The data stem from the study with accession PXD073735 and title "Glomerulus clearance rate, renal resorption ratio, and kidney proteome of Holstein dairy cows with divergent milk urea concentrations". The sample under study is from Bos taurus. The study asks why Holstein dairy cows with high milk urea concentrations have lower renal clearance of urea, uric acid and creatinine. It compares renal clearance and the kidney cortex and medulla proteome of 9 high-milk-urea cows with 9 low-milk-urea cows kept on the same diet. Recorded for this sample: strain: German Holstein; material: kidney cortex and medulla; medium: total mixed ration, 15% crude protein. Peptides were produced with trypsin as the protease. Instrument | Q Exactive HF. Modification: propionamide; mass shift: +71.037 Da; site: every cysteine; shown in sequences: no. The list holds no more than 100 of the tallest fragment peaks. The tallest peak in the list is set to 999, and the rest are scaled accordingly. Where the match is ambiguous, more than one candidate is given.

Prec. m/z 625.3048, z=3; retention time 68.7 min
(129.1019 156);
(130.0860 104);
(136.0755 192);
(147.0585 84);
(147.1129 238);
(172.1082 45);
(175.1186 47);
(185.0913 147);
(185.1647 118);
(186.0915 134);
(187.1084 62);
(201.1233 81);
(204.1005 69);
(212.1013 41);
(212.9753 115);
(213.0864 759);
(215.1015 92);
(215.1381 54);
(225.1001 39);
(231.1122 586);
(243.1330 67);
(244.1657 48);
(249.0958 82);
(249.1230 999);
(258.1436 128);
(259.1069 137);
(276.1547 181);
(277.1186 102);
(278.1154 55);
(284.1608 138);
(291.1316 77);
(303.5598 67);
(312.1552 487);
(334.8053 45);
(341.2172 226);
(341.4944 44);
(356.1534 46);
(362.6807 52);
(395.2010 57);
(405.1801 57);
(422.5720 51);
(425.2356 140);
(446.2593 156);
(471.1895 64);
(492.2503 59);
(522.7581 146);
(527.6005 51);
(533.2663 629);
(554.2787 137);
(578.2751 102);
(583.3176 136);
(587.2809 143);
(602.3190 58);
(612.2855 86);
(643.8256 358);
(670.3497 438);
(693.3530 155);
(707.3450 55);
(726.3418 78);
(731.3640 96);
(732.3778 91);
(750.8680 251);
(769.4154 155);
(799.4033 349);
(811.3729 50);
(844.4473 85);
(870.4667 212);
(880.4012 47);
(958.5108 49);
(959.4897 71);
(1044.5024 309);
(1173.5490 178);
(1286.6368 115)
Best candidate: EFPDVLECTVSHAVEK
Certainty: 0.99
Theoretical neutral mass: 1872.8928 Da | Share of listed intensity explained: 71% | Cleavages seen: 13 of 15 | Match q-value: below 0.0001 | Protein: Glutamate--cysteine ligase regulatory subunit (GCLM, Q2T9Y6) | Residues: 65-80 | Protein's organism: Bos taurus | Residues whose order the peaks leave open: E1-F2, A13-V14
Ion assignments: 249.1230 -> a2+ | 213.0864 -> int PD | 533.2663 -> y14+++ | 312.1552 -> int PDV | 670.3497 -> y6+ | 643.8256 -> y11++ | 799.4033 -> y14++ | 1044.5024 -> y9+ | 750.8680 -> y13++ | 147.1129 -> y1+ | 870.4667 -> y8+ | 276.1547 -> y2+ | 1173.5490 -> y10+ | 446.2593 -> y4+ | 129.1019 -> y1-H2O+ | 693.3530 -> y12++ | 769.4154 -> y7+ | 185.0913 -> int PD-CO | 522.7581 -> y9++ | 587.2809 -> y10++ | 425.2356 -> int PDVL | 259.1069 -> b2-H2O+ | 554.2787 -> int PDVLE | 583.3176 -> y5+ | 258.1436 -> y2-H2O+ | 1286.6368 -> y11+ | 130.0860 -> y1-NH3+ | 277.1186 -> b2+ | 578.2751 -> y10-H2O++ | 215.1015 -> int DV | 201.1233 -> int TV | 243.1330 -> int LE | 471.1895 -> b4-H2O+ | 187.1084 -> int VS | 395.2010 -> int VSHA | 215.1381 -> int LE-CO